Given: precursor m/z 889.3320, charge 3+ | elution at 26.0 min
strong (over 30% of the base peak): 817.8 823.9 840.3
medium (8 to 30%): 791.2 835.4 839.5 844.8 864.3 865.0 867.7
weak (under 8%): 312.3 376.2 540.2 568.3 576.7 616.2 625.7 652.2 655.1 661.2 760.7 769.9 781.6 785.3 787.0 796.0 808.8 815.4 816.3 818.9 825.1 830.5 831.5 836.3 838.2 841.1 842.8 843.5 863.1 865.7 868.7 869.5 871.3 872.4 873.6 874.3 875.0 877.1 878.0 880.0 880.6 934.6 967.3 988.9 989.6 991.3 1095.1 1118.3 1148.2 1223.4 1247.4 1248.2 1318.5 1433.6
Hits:
  (tmt)-GTLDEEDEEADS(ph)DT(ph)DDIDHR	90%
Chemical formula: C96[13C]4H155N26[15N]O54P2 | Monoisotopic mass: 2664.9792 Da | Intensity explained: 12% | Cleavages seen: 9 of 19 | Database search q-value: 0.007 | From protein: GPN-loop GTPase 1 (GPN1, Q9HCN4) | Location: 327-346 | Protein's organism: Homo sapiens | Order not shown by the fragments: G1-D4, S12-D16, I17-D18, H19-R20
Identified fragments: y2 at 312.3 | y4 at 540.2 | y9-H3PO4^2+ at 568.3 | b4 at 616.2 | y10-H3PO4^2+ at 625.7 | y11-H3PO4^2+ at 661.2 | y13^2+ at 839.5 | b6 at 874.3 | b7 at 989.6 | b8 at 1118.3 | b9 at 1247.4 | b10 at 1318.5 | b11 at 1433.6

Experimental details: The sample was taken from Homo sapiens. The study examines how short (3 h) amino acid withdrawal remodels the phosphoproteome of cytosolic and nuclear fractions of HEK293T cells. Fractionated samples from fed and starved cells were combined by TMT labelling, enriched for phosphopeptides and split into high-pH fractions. Enzyme used for proteolysis: trypsin. Fragmentation was carried out by CID, with Orbitrap Fusion Lumos as the instrument. The fragment scans are low resolution (about ±0.5 m/z).